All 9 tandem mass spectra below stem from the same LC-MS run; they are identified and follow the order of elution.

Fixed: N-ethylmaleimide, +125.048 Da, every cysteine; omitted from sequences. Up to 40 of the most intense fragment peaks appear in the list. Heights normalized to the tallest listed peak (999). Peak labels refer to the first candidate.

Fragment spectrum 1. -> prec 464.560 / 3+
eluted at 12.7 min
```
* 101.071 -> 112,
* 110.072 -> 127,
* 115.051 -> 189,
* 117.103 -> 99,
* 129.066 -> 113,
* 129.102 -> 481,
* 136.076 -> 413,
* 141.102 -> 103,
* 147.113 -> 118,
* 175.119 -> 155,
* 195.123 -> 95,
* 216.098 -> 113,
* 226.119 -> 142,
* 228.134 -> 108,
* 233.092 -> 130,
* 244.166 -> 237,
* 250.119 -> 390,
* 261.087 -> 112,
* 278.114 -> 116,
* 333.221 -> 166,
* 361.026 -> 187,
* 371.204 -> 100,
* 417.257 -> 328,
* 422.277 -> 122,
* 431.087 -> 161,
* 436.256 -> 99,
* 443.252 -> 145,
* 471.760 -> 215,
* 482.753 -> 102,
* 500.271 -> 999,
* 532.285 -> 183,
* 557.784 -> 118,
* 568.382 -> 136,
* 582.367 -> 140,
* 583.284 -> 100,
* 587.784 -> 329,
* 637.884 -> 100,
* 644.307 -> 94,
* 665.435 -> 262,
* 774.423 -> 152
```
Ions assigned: 175.119: y1 +R; 417.257: y2 +K(gg); 532.285: y3 +D; 774.423: y4 +K(gg); 500.271: y6^2 +PQ; 557.784: y7^2 +D; 278.114: b2 +NY; 261.087: b2-NH3; 250.119: a2; 583.284: internal DPQK(gg); 101.071: imm. Q; 136.076: imm. Y
First choice: NYDPQK(gg)DK(gg)R - 90%
Intensity explained: 42% | Observed mass: 1390.658 Da

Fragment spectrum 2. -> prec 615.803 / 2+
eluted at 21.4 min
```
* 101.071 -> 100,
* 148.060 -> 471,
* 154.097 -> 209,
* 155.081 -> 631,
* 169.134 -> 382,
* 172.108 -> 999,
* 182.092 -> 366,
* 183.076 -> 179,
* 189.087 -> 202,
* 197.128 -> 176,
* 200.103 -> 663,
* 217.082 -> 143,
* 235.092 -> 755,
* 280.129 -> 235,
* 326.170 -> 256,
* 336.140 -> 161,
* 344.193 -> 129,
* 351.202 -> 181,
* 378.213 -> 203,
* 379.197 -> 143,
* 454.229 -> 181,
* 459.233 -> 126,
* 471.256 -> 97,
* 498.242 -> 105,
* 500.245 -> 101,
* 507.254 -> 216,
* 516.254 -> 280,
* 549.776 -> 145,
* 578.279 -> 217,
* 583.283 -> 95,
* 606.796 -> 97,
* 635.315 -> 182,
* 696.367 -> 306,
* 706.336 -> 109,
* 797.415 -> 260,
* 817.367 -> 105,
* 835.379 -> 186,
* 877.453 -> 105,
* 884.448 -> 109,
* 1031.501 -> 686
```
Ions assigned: 148.060: y1 +E; 235.092: y2 +S; 336.140: y3 +T; 578.279: y4 +K(gg); 706.336: y5 +Q; 835.379: y6 +E; 1031.501: y8 +PV; 516.254: y8^2; 200.103: b2 +QA; 217.082: y2-H2O; 817.367: y6-H2O; 182.092: b2-H2O; 183.076: b2-NH3; 280.129: b3-NH3; 378.213: b4-H2O; 379.197: b4-NH3; 507.254: b5-H2O; 635.315: b6-H2O; 877.453: b7-H2O; 101.071: a1; 172.108: a2; 606.796: p-H2O^2; 169.134: internal PV-CO; 189.087: internal TS; 197.128: internal PV; 326.170: internal PVE; 344.193: internal K(gg)T; 454.229: internal PVEQ; 500.245: internal EQK(gg); 696.367: internal PVEQK(gg); 797.415: internal PVEQK(gg)T
First choice: QAPVEQK(gg)TSE - 99%
Intensity explained: 84% | Observed mass: 1229.591 Da

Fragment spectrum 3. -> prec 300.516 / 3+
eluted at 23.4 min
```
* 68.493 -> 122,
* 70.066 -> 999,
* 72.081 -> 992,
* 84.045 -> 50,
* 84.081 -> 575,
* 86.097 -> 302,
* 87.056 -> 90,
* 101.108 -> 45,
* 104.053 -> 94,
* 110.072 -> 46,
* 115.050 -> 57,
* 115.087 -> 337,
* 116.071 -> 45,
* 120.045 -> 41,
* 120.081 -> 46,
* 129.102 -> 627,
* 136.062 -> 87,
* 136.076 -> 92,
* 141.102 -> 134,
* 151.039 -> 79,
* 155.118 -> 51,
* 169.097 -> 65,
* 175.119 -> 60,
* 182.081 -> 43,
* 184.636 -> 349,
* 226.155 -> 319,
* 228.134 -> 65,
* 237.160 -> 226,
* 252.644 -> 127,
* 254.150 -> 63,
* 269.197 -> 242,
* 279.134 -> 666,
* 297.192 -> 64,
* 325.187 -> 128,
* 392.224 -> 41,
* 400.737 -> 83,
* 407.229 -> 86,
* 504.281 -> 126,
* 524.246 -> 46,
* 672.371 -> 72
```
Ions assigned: 182.081: y1 +Y; 279.134: y2 +P; 407.229: y3 +K; 504.281: y4 +P; 252.644: y4^2; 672.371: y6 +PA; 400.737: y7^2 +K; 392.224: y7-NH3^2; 141.102: internal PA-CO; 169.097: internal PA; 226.155: internal KP; 297.192: internal KPA; 70.066: imm. P; 72.081: imm. V; 84.081: imm. K-NH3; 101.108: imm. K; 136.076: imm. Y
First choice: VKPAPKPY - 99%
Intensity explained: 58% | Protein match: HMG (hmg-11, G5EEL9) | Location: 52-59 | Species: Caenorhabditis elegans | Observed mass: 898.526 Da

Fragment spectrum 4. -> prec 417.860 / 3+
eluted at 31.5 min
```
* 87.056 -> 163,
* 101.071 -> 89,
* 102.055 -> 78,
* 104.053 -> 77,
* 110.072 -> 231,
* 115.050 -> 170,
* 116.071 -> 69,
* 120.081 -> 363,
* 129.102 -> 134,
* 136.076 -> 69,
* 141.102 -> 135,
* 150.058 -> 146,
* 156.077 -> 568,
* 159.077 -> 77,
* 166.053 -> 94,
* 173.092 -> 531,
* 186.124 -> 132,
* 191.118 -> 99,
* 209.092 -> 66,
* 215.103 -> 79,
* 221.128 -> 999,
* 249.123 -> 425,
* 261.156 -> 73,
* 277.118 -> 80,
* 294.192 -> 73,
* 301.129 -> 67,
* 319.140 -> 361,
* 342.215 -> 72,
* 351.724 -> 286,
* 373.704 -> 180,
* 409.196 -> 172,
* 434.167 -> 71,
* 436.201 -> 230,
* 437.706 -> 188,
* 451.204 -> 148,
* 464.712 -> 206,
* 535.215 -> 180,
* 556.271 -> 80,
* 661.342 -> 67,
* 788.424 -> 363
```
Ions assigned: 156.077: y1 +H; 319.140: y2 +Y; 434.167: y3 +D; 535.215: y4 +T; 437.706: y6^2 +PK(gg); 249.123: b2 +TF; 301.129: y2-H2O; 221.128: a2; 277.118: internal FE; 556.271: internal PK(gg)TD; 102.055: imm. E; 110.072: imm. H; 120.081: imm. F; 136.076: imm. Y
First choice: TFEPK(gg)TDYH - 99%
Intensity explained: 49% | Protein match: Vitellogenin-2 (vit-2, P05690) | Location: 23-31 | Species: Caenorhabditis elegans | Observed mass: 1250.558 Da

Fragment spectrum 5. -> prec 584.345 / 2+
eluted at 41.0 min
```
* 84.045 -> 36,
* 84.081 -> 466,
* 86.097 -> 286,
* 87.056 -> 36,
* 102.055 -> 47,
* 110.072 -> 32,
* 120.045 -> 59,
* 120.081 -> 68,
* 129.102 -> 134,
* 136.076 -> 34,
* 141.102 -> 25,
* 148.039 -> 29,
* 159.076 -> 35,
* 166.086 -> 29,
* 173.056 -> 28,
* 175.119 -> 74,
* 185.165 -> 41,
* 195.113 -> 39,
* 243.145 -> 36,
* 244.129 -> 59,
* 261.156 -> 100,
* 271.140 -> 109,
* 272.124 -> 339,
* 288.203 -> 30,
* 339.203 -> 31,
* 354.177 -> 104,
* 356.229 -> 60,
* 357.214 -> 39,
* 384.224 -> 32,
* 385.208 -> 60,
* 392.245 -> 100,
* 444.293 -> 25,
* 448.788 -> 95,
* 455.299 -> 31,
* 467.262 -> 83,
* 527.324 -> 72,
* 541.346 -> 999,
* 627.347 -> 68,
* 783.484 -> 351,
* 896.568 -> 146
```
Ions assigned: 175.119: y1 +R; 288.203: y2 +I; 444.293: y4 +GV; 541.346: y5 +P; 783.484: y6 +K(gg); 392.245: y6^2; 896.568: y7 +I; 448.788: y7^2; 173.056: b2 +GD; 272.124: b3 +V; 385.208: b4 +I; 627.347: b5 +K(gg); 244.129: a3; 357.214: a4; 356.229: internal IK(gg); 455.299: internal VIK(gg); 86.097: imm. L/I
First choice: GDVIK(gg)PGVIR - 99%
Intensity explained: 62% | Protein match: DNaJ domain (Prokaryotic heat shock protein) (dnj-19, O16303) | Location: 328-337 | Species: Caenorhabditis elegans | Observed mass: 1166.675 Da

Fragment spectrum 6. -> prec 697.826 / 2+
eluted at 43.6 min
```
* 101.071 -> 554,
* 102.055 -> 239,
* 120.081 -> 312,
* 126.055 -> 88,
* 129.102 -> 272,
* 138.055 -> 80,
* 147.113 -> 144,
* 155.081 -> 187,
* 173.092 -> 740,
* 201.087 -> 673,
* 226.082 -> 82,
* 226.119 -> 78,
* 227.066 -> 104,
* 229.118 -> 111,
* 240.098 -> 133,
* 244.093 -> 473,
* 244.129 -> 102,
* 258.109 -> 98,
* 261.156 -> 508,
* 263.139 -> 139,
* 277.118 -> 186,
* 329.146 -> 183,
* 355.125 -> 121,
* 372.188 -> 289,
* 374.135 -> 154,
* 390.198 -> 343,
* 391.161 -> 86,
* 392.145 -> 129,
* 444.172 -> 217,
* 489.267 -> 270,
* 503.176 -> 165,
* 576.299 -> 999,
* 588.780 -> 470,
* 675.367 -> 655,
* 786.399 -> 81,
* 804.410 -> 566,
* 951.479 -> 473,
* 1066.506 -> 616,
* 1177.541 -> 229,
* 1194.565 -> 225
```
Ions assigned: 147.113: y1 +K; 261.156: y2 +N; 390.198: y3 +E; 489.267: y4 +V; 576.299: y5 +S; 675.367: y6 +V; 804.410: y7 +E; 951.479: y8 +F; 1066.506: y9 +D; 1194.565: y10 +Q; 201.087: b2 +AE; 329.146: b3 +Q; 444.172: b4 +D; 129.102: y1-H2O; 244.129: y2-NH3; 372.188: y3-H2O; 786.399: y7-H2O; 1177.541: y10-NH3; 588.780: y10-H2O^2; 173.092: a2; 229.118: internal EV; 240.098: internal EQ-H2O; 244.093: internal QD; 258.109: internal EQ; 277.118: internal FE; 374.135: internal DFE-H2O; 391.161: internal QDF; 392.145: internal DFE; 101.071: imm. Q; 102.055: imm. E; 120.081: imm. F
First choice: AEQDFEVSVENK - 99%
Intensity explained: 91% | Observed mass: 1393.637 Da

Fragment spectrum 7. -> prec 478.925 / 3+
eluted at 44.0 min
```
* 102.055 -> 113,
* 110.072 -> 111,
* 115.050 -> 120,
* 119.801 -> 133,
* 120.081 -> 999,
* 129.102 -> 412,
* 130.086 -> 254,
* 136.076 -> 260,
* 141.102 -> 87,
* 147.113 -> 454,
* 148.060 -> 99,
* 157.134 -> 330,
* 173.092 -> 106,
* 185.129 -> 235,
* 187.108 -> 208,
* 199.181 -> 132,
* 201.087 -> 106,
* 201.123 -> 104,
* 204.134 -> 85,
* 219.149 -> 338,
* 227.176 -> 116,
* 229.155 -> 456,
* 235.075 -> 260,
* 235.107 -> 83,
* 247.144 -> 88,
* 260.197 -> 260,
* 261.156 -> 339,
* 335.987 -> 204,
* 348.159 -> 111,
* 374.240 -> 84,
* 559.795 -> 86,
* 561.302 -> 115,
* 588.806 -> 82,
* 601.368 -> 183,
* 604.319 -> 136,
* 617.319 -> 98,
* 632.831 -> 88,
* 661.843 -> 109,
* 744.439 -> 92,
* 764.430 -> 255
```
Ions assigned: 147.113: y1 +K; 260.197: y2 +L; 601.368: y5 +NNI; 764.430: y6 +Y; 561.302: y8^2 +DK(gg); 185.129: b2 +IA; 129.102: y1-H2O; 130.086: y1-NH3; 157.134: a2; 102.055: imm. E; 136.076: imm. Y
First choice: IAEDK(gg)YNNILK - 99%
Intensity explained: 36% | Protein match: Innexin-8 (inx-8, Q23593) | Location: 368-378 | Species: Caenorhabditis elegans | Observed mass: 1433.753 Da

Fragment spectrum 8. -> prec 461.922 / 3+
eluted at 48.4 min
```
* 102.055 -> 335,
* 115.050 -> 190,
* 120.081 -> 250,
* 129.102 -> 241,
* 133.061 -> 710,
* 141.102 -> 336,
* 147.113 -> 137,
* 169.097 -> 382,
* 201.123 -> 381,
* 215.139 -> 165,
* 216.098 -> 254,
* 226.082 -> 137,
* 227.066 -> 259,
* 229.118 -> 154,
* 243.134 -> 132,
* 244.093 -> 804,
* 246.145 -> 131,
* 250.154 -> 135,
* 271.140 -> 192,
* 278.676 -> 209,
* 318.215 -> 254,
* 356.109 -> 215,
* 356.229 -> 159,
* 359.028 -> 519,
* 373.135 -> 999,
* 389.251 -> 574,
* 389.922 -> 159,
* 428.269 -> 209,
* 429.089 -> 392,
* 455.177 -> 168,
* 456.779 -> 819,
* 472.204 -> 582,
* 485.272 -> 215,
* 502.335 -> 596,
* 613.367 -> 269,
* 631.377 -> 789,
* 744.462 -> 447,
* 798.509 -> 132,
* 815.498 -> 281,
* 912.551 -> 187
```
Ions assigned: 147.113: y1 +K; 389.251: y2 +K(gg); 502.335: y3 +L; 631.377: y4 +E; 744.462: y5 +L; 815.498: y6 +A; 912.551: y7 +P; 456.779: y7^2; 244.093: b2 +DQ; 373.135: b3 +E; 472.204: b4 +V; 129.102: y1-H2O; 613.367: y4-H2O; 226.082: b2-H2O; 227.066: b2-NH3; 356.109: b3-NH3; 455.177: b4-NH3; 216.098: a2; 141.102: internal PA-CO; 169.097: internal PA; 201.123: internal EV-CO; 215.139: internal LE-CO; 229.118: internal EV; 243.134: internal LE; 356.229: internal LK(gg); 485.272: internal ELK(gg); 102.055: imm. E
First choice: DQEVPALELK(gg)K - 99%
Intensity explained: 74% | Protein match: Inheritance of peroxisomes protein 1 (spg-20, O44735) | Location: 464-474 | Species: Caenorhabditis elegans | Observed mass: 1382.744 Da

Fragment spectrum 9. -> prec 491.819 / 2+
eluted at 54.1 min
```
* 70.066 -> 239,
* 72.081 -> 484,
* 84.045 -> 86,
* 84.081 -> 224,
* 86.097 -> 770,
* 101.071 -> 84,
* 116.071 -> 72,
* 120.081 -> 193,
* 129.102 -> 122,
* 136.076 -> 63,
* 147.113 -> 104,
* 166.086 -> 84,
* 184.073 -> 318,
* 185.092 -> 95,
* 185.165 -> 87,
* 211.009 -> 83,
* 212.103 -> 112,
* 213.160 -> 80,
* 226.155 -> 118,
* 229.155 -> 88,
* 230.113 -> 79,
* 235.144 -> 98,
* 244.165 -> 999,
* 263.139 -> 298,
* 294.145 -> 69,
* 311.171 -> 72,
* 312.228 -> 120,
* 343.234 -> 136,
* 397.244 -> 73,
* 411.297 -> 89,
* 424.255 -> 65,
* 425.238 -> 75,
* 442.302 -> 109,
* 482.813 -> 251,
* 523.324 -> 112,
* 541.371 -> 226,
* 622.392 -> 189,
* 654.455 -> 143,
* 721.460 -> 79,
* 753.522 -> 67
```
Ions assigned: 147.113: y1 +K; 244.165: y2 +P; 343.234: y3 +V; 442.302: y4 +V; 541.371: y5 +V; 654.455: y6 +I; 753.522: y7 +V; 230.113: b2 +QT; 129.102: y1-H2O; 226.155: y2-H2O; 212.103: b2-H2O; 311.171: b3-H2O; 424.255: b4-H2O; 425.238: b4-NH3; 523.324: b5-H2O; 622.392: b6-H2O; 721.460: b7-H2O; 101.071: a1; 482.813: p-H2O^2; 185.165: internal VI-CO; 213.160: internal VI; 312.228: internal VIV; 411.297: internal VIVV; 70.066: imm. P; 72.081: imm. V; 84.045: imm. Q-NH3; 84.081: imm. K-NH3; 86.097: imm. L/I
First choice: QTVIVVVPK - 99%
Intensity explained: 78% | Protein match: V-type proton ATPase subunit C (vha-11, Q9XXU9) | Location: 185-193 | Species: Caenorhabditis elegans | Observed mass: 981.623 Da

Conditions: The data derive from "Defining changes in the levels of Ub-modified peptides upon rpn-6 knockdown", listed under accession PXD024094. Biological source: Caenorhabditis elegans. Study of how proteasome loss changes ubiquitinated peptides in young adult Caenorhabditis elegans. Day-5 adult worms were fed control vector RNAi or rpn-6 RNAi, and diGly-modified peptides were enriched and quantified label-free. Worms lysed in urea, trypsin digested, diGly (K-ε-GG) antibody enrichment of Ub-peptides, C18 StageTip cleanup, label-free LC-MS/MS on Q Exactive Plus. Recorded for this sample: material: whole worms; genotype: wild type; time: day 5 of adulthood; extract: diGly (K-ε-GG) peptide enrichment; treatment: rpn-6 RNAi. Digestion: trypsin. Peptide fragmentation: HCD.